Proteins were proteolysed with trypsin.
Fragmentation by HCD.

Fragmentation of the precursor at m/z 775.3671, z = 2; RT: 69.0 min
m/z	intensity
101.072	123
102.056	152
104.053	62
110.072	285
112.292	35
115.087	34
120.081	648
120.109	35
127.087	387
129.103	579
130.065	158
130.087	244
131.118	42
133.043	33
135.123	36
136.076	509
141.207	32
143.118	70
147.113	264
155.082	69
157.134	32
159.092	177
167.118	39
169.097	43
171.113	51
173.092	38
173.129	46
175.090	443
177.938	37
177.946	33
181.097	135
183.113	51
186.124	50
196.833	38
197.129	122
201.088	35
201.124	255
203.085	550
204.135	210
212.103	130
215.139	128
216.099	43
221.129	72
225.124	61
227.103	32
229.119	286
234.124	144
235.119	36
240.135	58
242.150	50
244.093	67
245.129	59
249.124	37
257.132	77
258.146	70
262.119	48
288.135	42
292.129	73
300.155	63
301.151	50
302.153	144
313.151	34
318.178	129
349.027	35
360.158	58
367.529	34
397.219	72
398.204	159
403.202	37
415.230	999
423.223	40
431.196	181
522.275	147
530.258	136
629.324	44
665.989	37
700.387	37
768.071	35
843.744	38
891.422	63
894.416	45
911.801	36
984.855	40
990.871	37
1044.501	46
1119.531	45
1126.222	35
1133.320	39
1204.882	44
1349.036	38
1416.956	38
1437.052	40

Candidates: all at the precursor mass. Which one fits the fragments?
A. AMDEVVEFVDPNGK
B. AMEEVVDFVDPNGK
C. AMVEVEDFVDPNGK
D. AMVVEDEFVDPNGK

C
In terms of matched b and y ions, the counts are 7 for A, 8 for B, 10 for C and 8 for D.

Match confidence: 0.99
What each peak is: 102.056 -> imm(E), 104.053 -> imm(M), 120.081 -> imm(F), 129.103 -> y1-H2O, 130.087 -> y1-NH3, 147.113 -> y1, 175.090 -> a2, 186.124 -> y2-H2O, 201.124 -> internal-VE-CO, 203.085 -> b2, 204.135 -> y2, 212.103 -> internal-PN, 229.119 -> internal-VE, 301.151 -> y3-NH3, 302.153 -> b3, 318.178 -> y3, 360.158 -> internal-MVE, 397.219 -> y4-H2O, 398.204 -> y4-NH3, 403.202 -> a4, 415.230 -> y4, 431.196 -> b4, 629.324 -> y6, 891.422 -> y8, 1119.531 -> y10